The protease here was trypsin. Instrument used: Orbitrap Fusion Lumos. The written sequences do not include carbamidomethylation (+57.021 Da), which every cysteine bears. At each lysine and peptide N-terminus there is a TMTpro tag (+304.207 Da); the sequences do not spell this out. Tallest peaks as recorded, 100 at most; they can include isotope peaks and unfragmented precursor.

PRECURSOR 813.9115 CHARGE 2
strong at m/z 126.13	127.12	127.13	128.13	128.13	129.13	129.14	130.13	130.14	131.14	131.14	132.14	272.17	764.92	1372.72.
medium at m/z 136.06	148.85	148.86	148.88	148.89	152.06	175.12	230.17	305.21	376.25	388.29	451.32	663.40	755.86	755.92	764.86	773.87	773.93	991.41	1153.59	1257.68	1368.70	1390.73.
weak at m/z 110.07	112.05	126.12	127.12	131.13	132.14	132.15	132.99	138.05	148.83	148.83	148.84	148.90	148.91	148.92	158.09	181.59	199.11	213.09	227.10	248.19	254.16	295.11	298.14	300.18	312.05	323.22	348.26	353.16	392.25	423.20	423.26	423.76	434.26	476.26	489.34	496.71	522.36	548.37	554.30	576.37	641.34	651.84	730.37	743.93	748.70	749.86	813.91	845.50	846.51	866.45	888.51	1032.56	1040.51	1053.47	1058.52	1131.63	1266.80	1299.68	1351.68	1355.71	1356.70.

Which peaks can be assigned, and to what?
y1 at 175.12 | y2 at 272.17 | b1 at 376.25 | b2 at 489.34 | b3 at 576.37 | b4 at 663.40 | b6 at 888.51 | b8 at 1032.56 | b9 at 1131.63 | y1-NH3 at 158.09 | y2-H2O at 254.16 | y6-H3PO4 at 554.30 | y7-H3PO4 at 641.34 | y9-H3PO4 at 866.45 | y11-H3PO4 at 1040.51 | y12-H3PO4 at 1153.59 | b11-H3PO4 at 1257.68 | a1 at 348.26 | a3 at 548.37 | parent-H3PO4^2+ at 764.92 | parent^2+ at 813.91 | intact tag at 305.21 | reporter ion at 126.12 | reporter ion at 126.13 | reporter ion at 127.12 | reporter ion at 127.12 | reporter ion at 127.13 | reporter ion at 128.13 | reporter ion at 128.13 | reporter ion at 129.13 | reporter ion at 129.14 | reporter ion at 130.13 | reporter ion at 130.14 | reporter ion at 131.13 | reporter ion at 131.14 | reporter ion at 131.14 | reporter ion at 132.14 | reporter ion at 132.14 | reporter ion at 132.15

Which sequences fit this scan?
ALSSPQSGVGS[+79.9663]PR, very strong, 99%

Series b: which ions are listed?
b1, b2, b3, b4, b6, b8 and b9.

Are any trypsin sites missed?
Count: 0.

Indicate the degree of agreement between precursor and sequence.
A theoretical m/z of 813.9122 puts the error at -0.9 ppm.